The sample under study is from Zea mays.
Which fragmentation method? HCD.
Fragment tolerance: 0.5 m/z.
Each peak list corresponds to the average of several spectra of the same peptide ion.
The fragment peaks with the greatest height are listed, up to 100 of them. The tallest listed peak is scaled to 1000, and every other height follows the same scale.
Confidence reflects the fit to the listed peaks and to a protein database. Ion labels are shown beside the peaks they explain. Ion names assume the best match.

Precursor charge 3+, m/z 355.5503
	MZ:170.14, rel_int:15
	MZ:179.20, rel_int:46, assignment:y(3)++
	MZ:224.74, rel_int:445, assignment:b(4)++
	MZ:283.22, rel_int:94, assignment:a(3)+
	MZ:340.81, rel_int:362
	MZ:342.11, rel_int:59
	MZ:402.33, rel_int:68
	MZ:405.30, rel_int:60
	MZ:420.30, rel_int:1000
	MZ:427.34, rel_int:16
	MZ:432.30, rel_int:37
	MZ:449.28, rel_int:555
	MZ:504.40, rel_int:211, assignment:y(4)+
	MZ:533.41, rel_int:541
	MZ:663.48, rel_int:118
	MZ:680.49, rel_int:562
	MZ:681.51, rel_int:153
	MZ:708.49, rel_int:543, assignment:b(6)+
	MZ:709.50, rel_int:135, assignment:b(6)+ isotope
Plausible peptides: {"RPGHIFPLK": "strong"}
Modified residues: none | Theoretical neutral mass: 1063.6291 Da | Cleavages seen: 3 of 8 | Residues whose order the peaks leave open: R1-H4, P7-K9